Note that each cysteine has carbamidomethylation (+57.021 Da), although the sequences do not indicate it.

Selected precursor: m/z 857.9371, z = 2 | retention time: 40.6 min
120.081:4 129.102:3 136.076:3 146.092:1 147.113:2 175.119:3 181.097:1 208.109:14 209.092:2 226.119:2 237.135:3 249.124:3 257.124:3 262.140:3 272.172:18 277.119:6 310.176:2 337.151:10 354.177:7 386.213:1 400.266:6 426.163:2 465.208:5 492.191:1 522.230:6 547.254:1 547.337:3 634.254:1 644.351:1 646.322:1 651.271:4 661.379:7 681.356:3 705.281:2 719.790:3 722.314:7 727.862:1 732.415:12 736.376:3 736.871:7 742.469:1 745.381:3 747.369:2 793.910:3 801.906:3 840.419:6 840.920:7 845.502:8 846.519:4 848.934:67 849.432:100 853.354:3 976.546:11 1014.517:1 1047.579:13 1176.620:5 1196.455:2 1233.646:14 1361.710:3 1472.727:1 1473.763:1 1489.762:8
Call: QPQQGEAMLANFKPR
Probability: 99%
Modified residues: none
Theoretical neutral mass: 1713.8621 Da
Precursor error: -1.4 ppm
Source protein: Gigaxonin (GAN, Q9H2C0)
Observed mass: 1713.860 Da
Fragment ions:
- y1, 175.12
- y2, 272.17
- y3, 400.27
- y4, 547.34
- y5, 661.38
- y6, 732.42
- y7, 845.50
- y8, 976.55
- y9, 1047.58
- y10, 1176.62
- y11, 1233.65
- y12, 1361.71
- y12²⁺, 681.36
- y13, 1489.76
- y13²⁺, 745.38
- y14²⁺, 793.91
- b2, 226.12
- b3, 354.18
- y5-NH3, 644.35
- y13-NH3, 1472.73
- y13-H2O²⁺, 736.38
- y13-NH3²⁺, 736.87
- b2-H2O, 208.11
- b2-NH3, 209.09
- b3-NH3, 337.15
- b4-NH3, 465.21
- b5-NH3, 522.23
- b6-NH3, 651.27
- b7-NH3, 722.31
- b8-NH3, 853.35
- precursor-H2O²⁺, 848.93
- precursor-NH3²⁺, 849.43
- int(QQ), 257.12
- immonium F, 120.08

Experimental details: The sample comes from Homo sapiens. Acquired with HCD fragmentation.